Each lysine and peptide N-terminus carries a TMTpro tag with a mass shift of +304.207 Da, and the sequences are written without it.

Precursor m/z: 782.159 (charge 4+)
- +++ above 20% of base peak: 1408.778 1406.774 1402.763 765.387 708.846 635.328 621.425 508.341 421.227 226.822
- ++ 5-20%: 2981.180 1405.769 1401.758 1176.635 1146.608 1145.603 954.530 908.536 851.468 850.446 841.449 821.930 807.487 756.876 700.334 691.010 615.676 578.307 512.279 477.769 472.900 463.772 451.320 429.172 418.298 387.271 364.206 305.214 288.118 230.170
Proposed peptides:
* GHLDNISNNM[Oxidation]LLGADNAFTGEIGK - 99%
Modified residues: oxidation on M10 | Calculated mass: 3124.6108 Da | Share of listed intensity explained: 59% | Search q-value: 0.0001 | Protein: Aconitate hydratase A (leuC, Q6MJJ3) | Taxon: Bdellovibrio bacteriovorus
Matched peaks:
451.320 → y1
508.341 → y2
621.425 → y3
807.487 → y5
908.536 → y6
364.206 → b4(2+)
841.449 → b5
421.227 → b5(2+)
954.530 → b6
477.769 → b6(2+)
578.307 → b8(2+)
635.328 → b9(2+)
708.846 → b10(2+)
765.387 → b11(2+)
821.930 → b12(2+)
850.446 → b13(2+)
512.279 → b7-18(2+)
700.334 → b10-17(2+)
756.876 → b11-17(2+)
288.118 → TGE internal
305.214 → cleaved tag

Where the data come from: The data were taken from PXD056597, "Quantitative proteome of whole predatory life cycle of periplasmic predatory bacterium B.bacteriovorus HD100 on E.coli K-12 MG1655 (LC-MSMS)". Sample species: Bdellovibrio bacteriovorus HD100. Proteolysis: trypsin. MS used: Orbitrap Fusion Lumos.